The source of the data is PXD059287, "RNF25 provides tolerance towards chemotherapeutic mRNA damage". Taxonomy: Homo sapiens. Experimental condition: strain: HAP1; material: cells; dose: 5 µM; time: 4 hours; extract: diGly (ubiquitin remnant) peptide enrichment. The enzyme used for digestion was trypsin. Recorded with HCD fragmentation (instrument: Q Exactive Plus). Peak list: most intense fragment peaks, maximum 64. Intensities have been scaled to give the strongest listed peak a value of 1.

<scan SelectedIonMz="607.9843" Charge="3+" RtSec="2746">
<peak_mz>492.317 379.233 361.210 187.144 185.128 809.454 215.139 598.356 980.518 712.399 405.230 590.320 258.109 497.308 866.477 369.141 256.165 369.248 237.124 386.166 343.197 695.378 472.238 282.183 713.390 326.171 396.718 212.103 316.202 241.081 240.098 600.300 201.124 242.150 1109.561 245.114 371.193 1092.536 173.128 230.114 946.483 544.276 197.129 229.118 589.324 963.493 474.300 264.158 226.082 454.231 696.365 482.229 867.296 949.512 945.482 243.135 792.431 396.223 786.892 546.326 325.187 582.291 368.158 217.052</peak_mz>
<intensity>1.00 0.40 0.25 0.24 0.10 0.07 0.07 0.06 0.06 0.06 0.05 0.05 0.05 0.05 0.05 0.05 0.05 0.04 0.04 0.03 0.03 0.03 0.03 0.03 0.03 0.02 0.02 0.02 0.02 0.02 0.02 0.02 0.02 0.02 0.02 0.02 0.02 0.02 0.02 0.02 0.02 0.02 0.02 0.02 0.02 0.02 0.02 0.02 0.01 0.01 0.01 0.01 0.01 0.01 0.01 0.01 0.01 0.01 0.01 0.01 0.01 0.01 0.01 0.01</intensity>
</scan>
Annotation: 185.128 (y1 +R(+10.01)); 256.165 (y2 +A); 369.248 (y3 +L); 497.308 (y4 +Q); 598.356 (y5 +T); 712.399 (y6 +N); 809.454 (y7 +P); 405.230 (y7(2+)); 866.477 (y8 +G); 980.518 (y9 +N); 1109.561 (y10 +E); 215.139 (b2 +TL); 343.197 (b3 +Q); 472.238 (b4 +E); 600.300 (b5 +Q); 713.390 (b6 +L); 792.431 (y7-NH3); 396.223 (y7-H2O(2+)); 396.718 (y7-NH3(2+)); 963.493 (y9-NH3); 197.129 (b2-H2O); 325.187 (b3-H2O); 326.171 (b3-NH3); 454.231 (b4-H2O); 582.291 (b5-H2O); 695.378 (b6-H2O); 696.365 (b6-NH3); 1092.536 (b10-H2O); 187.144 (a2); 368.158 (int. QEQ-H2O); 371.193 (int. LQE); 386.166 (int. QEQ)
Leading candidate: TLQEQLENGPNTQLAR(+10.01), probability 99%
Theoretical neutral mass: 1820.9256 Da; Error: +3.0 ppm; Protein: Ribosome-binding protein 1 (RRBP1, Q9P2E9); Protein positions: 782-797; Organism: Homo sapiens; Residues whose order the peaks leave open: T1-L2